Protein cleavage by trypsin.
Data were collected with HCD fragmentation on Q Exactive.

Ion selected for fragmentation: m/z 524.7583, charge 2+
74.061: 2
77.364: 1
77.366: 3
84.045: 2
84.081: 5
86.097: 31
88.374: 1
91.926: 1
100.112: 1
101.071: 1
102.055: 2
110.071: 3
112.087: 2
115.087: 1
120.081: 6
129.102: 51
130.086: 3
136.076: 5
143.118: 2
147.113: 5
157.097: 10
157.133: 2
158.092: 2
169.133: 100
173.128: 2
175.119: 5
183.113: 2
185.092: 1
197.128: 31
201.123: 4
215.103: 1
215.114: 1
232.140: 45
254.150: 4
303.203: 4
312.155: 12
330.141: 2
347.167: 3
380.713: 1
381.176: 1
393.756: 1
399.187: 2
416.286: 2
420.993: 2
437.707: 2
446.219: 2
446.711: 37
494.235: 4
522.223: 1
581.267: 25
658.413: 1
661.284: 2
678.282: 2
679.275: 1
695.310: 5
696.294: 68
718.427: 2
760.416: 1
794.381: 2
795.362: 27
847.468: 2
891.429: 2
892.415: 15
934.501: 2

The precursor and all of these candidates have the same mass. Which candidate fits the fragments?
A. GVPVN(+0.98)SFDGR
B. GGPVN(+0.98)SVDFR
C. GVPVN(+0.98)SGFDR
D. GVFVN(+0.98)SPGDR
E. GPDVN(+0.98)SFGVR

A, peptide GVPVN(+0.98)SFDGR. Compare the matched b and y ions: 11 for A, 2 for B, 9 for C, 5 for D and 1 for E.

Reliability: confident
What each peak is:
112.087 → imm R-17
120.081 → imm F
129.102 → a2
157.097 → b2
158.092 → y1-17
169.133 → internal VP-28
175.119 → y1
197.128 → internal VP
215.103 → internal VN(+0.98)
215.114 → y2-17
232.140 → y2
254.150 → b3
312.155 → internal PVN(+0.98)
330.141 → y3-17
347.167 → y3
399.187 → internal PVN(+0.98)S
437.707 → y8-18^2+
446.711 → y8^2+
494.235 → y4
581.267 → y5
661.284 → internal PVN(+0.98)SFD
678.282 → y6-18
696.294 → y6
795.362 → y7
892.415 → y8